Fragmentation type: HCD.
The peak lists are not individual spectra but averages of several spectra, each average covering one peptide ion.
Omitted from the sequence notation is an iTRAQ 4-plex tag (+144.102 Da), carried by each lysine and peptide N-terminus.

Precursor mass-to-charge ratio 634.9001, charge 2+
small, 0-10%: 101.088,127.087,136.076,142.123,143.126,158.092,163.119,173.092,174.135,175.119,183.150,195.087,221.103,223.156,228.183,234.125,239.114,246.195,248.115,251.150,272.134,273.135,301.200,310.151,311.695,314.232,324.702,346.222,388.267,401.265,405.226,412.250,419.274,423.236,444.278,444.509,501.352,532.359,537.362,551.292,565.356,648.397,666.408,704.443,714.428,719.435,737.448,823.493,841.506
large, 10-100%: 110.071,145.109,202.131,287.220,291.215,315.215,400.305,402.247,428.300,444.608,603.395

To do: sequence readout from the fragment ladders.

Precursor at m/z 634.9001 and 2+, hence neutral mass 1267.786 Da.

With water plus a proton (19.018) as the starting point, the y ladder from the C-terminus reads:
y1 291.215: +272.197 = K(+144.10)
y2 419.274: +128.059 = Q
y3 532.359: +113.085 = L/I
y4 603.395: +71.036 = A
y5 704.443: +101.048 = T
y6 841.506: +137.063 = H
MH+ - last y ion: 427.29 = a stretch that the mass alone does not identify

b ladder (N-terminus first), start = proton (1.007):
b1 202.131: +201.124 = G with the terminal +144.10
b2 315.215: +113.084 = L/I
b3 428.300: +113.085 = L/I
b4 565.356: +137.056 = H
b5 666.408: +101.052 = T
b6 737.448: +71.040 = A
Delta (MH+ - H2O - last b): 513.33 = a stretch that the mass alone does not identify

So the match is GILHTALQK, and its mass works out to 1267.786 Da. The masses do not tell L from I, so that choice is not read from the ladders.

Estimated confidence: high
Assignments: 315.215 b2, 202.131 b1, 291.215 y1, 428.300 b3, 287.220 a2, 110.071 imm(H), 402.247 y2-NH3, 145.109 tag ion, 400.305 a3, 603.395 y4, 704.443 y5, 174.135 a1, 532.359 y3, 401.265 y2-H2O, 419.274 y2, 251.150 int. LH, 239.114 int. HT, 537.362 a4, 841.506 y6, 412.250 y6-H2O^2, 565.356 b4, 648.397 b5-H2O, 423.236 int. LHTA, 324.702 b5-H2O^2, 823.493 y6-H2O, 223.156 int. LH-CO, 666.408 b5, 173.092 int. TA, 737.448 b6, 310.151 int. HTA, 719.435 b6-H2O, 221.103 int. HT-H2O